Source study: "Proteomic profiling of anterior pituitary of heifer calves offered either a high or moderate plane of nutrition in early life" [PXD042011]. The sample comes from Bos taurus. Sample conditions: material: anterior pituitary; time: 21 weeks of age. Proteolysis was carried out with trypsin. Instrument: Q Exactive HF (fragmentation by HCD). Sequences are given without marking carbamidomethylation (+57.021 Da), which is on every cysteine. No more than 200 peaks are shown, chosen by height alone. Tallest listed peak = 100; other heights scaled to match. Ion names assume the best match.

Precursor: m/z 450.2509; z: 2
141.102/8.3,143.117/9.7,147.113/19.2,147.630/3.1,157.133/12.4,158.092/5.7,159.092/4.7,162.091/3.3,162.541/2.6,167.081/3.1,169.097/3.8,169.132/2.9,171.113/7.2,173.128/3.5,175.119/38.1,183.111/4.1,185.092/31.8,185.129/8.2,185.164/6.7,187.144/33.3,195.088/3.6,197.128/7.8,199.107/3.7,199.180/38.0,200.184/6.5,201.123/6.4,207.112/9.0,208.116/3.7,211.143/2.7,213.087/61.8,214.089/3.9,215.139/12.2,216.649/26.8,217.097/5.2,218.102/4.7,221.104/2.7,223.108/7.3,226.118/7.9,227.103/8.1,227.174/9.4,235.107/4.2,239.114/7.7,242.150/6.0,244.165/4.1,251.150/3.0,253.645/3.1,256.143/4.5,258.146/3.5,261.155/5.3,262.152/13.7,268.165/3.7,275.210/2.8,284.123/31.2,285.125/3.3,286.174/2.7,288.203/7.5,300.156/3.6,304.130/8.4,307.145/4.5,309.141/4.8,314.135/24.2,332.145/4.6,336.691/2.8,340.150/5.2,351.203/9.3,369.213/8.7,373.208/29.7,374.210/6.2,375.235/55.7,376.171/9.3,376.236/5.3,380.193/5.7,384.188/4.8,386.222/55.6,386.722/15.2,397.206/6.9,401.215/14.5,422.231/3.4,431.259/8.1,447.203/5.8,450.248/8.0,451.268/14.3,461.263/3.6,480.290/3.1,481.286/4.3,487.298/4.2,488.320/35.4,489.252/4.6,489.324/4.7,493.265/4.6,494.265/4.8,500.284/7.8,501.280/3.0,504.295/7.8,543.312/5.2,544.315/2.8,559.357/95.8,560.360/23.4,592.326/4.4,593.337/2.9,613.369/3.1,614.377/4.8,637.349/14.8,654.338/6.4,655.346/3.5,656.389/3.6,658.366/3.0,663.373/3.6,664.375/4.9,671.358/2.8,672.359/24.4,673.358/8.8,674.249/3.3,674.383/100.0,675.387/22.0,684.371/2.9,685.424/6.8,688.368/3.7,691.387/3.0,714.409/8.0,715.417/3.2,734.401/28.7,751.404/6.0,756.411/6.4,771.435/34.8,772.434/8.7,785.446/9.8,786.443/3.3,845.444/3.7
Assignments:
* 175.119 = y1 +R
* 262.152 = y2 +S
* 375.235 = y3 +L
* 488.320 = y4 +I
* 559.357 = y5 +A
* 674.383 = y6 +D
* 771.435 = y7 +P
* 386.222 = y7++
* 226.118 = b3 +GAP
* 158.092 = y1-NH3
* 450.248 = prec++
* 284.123 = int APD
* 300.156 = int DAI
* 397.206 = int PDAI
* 285.125 = int APD iso1
* 376.236 = y3 iso1
* 386.722 = y7++ iso1
* 489.324 = y4 iso1
* 560.360 = y5 iso1
* 675.387 = y6 iso1
* 772.434 = y7 iso1
Plausible peptides:
  GAPDAILSR	99%
Modifications: none | Formula: C38H66N12O13 | Calculated mass: 898.4872 Da | Bond coverage: 7 of 8 | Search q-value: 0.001 | Neutral mass: 898.487 Da | Residues whose order the peaks leave open: G1-A2